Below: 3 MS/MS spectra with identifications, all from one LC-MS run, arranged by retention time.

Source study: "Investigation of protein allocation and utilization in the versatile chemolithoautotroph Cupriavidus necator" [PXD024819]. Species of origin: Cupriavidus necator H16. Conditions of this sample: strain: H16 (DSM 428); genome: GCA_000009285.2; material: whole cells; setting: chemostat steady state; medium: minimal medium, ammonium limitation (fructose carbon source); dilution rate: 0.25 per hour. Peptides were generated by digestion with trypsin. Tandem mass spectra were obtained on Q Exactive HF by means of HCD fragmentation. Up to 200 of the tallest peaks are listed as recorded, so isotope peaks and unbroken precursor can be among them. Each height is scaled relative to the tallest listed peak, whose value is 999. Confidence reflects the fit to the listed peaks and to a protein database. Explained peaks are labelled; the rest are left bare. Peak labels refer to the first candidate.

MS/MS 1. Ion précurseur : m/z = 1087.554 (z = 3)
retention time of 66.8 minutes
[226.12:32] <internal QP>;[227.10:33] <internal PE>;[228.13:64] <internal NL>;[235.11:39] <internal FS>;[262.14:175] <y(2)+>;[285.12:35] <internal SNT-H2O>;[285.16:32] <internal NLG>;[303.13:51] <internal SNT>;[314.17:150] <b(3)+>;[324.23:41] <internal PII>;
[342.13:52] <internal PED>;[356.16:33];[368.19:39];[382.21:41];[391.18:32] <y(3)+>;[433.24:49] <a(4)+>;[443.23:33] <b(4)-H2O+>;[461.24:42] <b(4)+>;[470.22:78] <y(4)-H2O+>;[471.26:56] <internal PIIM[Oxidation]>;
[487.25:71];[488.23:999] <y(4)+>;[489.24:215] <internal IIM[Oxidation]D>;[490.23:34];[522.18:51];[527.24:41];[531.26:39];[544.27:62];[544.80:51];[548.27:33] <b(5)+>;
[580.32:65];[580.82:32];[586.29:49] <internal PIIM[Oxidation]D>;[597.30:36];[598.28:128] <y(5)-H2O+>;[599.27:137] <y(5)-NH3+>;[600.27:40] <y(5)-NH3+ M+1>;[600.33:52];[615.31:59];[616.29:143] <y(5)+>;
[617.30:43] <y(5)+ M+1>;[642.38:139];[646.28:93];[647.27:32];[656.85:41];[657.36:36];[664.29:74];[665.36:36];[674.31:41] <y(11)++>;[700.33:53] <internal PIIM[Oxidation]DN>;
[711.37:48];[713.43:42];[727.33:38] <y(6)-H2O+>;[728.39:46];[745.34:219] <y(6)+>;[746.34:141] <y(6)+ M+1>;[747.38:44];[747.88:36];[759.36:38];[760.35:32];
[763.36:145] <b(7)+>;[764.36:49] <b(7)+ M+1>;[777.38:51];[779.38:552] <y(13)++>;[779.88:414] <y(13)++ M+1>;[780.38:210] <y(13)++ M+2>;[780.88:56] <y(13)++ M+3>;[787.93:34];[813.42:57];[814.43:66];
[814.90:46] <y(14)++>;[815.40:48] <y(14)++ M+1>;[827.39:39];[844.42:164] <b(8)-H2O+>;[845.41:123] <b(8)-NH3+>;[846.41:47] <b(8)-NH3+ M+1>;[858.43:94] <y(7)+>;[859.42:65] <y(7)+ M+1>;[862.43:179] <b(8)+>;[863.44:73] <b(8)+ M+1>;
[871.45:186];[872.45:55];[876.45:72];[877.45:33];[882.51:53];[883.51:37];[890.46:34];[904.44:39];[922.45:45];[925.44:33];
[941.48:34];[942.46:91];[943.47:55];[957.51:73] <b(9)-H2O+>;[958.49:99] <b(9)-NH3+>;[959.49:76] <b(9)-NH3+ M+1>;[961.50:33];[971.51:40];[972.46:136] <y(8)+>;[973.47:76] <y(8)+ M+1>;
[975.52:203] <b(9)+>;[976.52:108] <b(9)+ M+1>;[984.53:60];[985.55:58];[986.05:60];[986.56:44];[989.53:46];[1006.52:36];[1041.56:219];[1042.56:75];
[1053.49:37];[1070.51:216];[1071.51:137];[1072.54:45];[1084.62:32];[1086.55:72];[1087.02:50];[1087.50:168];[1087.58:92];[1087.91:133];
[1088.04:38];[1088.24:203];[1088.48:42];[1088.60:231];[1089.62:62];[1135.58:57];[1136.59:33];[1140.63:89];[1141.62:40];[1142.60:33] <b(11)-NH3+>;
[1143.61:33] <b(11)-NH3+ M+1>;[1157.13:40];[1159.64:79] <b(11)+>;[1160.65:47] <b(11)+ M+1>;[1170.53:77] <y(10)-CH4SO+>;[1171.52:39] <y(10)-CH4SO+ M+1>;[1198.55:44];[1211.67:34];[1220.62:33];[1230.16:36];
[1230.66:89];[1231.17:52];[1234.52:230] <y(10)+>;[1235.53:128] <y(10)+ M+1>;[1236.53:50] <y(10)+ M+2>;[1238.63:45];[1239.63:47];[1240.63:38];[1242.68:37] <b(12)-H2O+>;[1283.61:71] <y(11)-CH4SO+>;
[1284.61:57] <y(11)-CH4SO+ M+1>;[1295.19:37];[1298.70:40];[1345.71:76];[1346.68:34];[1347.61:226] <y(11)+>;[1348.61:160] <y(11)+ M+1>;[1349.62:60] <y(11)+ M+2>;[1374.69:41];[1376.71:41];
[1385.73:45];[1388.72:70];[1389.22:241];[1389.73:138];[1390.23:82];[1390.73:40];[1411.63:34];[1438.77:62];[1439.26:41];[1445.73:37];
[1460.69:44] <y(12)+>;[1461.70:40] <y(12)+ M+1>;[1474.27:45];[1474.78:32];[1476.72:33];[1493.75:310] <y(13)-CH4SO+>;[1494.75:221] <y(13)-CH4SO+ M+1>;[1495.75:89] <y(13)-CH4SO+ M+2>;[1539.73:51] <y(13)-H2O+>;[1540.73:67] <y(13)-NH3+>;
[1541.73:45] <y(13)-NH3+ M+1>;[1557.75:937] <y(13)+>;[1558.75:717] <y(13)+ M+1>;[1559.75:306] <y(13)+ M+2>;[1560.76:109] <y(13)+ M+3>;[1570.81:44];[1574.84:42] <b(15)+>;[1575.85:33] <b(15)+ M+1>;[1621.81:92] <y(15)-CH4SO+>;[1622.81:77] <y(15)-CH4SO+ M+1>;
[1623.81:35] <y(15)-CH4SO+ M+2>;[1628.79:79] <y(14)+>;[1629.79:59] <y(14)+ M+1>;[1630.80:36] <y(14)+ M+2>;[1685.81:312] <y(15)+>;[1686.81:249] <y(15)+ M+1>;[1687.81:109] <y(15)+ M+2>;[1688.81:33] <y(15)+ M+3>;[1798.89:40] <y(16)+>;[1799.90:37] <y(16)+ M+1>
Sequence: VVDFSNTVIIATSNLGAPIIM[Oxidation]DNLEQPEDK selected as M+1
Confidence in the match: 99%
Molecular formula: C142H231N35O50S | Calculated mass: 3258.6330 Da | Bond coverage: 21 of 29 | Species: Cupriavidus necator | Measured neutral mass: 3259.640 Da (M+1 peak)

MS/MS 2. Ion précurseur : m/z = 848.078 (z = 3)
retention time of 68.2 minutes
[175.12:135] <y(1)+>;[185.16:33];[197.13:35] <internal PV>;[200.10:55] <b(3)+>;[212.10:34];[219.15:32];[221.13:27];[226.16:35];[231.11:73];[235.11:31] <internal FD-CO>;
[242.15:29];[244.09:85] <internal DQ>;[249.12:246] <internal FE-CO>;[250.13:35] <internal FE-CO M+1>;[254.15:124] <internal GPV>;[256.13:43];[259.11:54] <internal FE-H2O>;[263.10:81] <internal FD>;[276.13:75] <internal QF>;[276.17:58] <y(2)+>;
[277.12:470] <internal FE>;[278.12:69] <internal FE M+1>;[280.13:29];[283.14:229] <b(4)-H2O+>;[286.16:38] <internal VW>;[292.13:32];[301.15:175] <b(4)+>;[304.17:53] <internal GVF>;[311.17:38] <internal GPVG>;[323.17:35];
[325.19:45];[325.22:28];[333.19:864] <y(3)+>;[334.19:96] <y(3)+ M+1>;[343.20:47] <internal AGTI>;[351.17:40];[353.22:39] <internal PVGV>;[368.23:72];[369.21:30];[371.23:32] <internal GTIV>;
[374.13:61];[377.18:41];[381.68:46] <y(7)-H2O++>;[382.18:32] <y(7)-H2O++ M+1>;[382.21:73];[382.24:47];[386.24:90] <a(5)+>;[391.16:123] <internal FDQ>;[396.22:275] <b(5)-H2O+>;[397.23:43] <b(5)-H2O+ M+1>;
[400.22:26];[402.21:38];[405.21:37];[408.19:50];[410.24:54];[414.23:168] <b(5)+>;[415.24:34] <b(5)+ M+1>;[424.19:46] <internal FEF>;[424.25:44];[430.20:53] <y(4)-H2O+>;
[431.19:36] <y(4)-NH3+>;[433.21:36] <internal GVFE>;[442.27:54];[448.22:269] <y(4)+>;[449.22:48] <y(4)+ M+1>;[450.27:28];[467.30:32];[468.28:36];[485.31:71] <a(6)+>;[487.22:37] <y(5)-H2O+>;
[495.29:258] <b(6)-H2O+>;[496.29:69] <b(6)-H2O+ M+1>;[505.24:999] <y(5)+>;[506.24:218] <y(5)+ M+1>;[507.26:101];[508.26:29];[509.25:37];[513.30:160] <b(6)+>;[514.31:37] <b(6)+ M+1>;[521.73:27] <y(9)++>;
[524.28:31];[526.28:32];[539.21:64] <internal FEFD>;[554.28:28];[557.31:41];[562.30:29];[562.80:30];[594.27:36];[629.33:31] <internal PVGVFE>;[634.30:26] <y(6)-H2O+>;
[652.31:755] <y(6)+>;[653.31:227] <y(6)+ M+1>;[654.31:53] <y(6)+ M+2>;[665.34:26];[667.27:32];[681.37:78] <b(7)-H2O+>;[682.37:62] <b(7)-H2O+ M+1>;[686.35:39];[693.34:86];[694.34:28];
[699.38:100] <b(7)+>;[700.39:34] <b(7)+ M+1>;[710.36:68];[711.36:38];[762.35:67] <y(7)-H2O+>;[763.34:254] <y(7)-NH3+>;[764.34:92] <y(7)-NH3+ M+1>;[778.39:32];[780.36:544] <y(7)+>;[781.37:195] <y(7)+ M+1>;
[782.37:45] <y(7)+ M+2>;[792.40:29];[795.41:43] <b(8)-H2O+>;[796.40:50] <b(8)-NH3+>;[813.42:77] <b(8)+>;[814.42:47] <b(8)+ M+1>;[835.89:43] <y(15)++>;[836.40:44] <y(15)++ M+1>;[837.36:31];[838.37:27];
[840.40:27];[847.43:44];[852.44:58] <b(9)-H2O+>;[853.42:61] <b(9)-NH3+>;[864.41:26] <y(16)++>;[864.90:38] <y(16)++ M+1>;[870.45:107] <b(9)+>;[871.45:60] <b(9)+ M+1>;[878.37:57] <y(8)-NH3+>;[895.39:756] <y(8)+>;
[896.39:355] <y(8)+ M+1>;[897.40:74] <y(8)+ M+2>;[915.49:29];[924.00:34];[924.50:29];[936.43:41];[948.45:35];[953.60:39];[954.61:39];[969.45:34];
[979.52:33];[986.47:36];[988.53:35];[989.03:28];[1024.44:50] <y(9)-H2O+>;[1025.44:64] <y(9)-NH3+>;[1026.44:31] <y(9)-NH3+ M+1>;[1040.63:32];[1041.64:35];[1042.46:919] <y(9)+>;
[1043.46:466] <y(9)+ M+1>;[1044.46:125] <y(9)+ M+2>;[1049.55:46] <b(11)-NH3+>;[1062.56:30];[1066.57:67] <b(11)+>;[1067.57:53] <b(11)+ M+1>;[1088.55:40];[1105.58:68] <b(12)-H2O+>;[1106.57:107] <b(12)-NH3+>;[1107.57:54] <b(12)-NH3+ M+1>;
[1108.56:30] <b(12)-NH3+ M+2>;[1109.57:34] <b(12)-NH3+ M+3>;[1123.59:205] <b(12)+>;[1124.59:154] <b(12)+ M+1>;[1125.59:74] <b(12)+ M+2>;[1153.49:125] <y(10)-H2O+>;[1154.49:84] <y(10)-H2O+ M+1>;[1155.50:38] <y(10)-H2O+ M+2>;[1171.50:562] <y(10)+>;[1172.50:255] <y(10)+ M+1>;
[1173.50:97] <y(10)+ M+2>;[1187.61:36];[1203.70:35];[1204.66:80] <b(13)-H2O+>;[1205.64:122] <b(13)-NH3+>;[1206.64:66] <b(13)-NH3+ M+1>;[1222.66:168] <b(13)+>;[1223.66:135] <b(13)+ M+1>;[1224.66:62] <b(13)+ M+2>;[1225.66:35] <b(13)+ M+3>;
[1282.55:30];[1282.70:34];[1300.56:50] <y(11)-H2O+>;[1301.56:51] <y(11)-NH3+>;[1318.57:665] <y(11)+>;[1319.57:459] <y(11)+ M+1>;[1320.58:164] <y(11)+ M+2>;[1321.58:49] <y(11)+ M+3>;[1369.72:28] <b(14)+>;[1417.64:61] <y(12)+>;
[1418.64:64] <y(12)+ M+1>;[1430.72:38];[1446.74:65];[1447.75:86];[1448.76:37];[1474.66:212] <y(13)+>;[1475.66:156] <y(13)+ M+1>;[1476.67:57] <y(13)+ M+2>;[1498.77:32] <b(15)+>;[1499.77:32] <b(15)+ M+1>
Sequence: AAGTIVWNGPVGVFEFDQFGN[Deamidated]GTR selected as M+2
Confidence in the match: 90%
Molecular formula: C116H166N30O35 | Calculated mass: 2539.2132 Da | Bond coverage: 20 of 23 | Measured neutral mass: 2541.212 Da (M+2 peak)

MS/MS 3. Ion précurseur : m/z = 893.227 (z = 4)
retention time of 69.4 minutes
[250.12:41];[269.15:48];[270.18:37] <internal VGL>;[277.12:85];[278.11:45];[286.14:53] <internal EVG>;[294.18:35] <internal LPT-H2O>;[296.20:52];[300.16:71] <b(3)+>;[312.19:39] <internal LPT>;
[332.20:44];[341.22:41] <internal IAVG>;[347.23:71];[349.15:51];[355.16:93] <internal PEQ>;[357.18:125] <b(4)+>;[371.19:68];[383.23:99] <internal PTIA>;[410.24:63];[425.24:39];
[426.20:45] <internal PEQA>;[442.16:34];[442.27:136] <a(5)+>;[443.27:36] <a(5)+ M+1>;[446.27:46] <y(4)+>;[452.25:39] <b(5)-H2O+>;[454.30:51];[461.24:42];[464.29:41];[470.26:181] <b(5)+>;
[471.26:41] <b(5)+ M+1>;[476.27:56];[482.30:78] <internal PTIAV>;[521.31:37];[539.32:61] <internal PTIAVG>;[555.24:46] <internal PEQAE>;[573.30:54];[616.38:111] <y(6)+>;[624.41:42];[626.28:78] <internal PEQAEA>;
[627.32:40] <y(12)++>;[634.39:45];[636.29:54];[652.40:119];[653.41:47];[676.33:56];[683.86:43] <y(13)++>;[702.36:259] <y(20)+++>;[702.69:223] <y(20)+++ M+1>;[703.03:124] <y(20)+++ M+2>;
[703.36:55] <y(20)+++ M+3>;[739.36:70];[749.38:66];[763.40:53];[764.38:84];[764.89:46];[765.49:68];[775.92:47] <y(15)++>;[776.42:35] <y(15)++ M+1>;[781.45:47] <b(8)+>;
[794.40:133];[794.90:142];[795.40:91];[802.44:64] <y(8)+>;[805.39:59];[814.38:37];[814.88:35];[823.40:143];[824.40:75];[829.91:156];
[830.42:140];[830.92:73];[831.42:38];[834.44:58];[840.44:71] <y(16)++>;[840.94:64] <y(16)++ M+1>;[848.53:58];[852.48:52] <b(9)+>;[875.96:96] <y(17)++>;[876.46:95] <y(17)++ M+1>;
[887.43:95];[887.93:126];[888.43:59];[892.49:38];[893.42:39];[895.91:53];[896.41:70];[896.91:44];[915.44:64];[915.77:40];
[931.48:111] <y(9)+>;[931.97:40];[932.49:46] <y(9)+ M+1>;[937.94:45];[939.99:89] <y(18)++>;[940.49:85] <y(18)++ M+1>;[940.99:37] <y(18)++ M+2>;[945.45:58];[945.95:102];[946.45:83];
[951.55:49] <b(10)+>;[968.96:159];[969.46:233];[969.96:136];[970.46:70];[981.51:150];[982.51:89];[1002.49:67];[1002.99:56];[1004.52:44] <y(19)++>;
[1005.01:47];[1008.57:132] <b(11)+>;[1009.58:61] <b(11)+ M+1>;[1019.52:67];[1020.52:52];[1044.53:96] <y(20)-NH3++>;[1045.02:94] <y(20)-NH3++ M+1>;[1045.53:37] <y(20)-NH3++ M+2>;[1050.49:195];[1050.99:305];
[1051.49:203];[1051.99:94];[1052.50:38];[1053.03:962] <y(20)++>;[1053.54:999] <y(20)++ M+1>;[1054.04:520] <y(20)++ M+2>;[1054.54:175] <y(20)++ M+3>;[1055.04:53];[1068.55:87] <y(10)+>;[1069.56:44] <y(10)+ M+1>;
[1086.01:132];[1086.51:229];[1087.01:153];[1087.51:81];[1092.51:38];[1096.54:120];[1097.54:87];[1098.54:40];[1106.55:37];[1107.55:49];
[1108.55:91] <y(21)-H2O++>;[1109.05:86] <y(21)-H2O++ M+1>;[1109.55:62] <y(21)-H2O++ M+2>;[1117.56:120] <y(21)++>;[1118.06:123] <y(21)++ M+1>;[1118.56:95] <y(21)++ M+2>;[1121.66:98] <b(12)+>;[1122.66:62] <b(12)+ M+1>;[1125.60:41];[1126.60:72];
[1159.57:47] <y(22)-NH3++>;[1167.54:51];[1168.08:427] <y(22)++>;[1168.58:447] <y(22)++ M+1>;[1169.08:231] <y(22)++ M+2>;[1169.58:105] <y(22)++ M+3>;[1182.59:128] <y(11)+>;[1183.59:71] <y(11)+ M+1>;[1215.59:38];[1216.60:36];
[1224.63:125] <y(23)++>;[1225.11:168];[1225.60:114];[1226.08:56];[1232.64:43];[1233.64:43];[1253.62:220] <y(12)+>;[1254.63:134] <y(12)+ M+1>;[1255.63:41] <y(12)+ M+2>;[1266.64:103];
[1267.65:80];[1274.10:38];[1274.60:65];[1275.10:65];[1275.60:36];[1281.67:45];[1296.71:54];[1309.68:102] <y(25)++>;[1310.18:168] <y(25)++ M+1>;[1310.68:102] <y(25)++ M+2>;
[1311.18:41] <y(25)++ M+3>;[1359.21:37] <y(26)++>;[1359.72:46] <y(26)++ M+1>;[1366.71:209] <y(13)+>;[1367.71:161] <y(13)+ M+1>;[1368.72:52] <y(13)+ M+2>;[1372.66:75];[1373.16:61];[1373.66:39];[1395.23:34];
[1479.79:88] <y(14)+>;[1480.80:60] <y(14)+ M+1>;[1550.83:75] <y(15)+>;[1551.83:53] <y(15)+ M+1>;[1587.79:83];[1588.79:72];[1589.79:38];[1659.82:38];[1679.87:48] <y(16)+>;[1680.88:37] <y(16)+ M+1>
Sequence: AEVGLPTIAVGLITEPEQAEAIIANHEADAVSLAR selected as M+1
Confidence in the match: 99%
Molecular formula: C156H258N42O53 | Calculated mass: 3567.8784 Da | Bond coverage: 25 of 34 | Species: Cupriavidus necator | Measured neutral mass: 3568.879 Da (M+1 peak)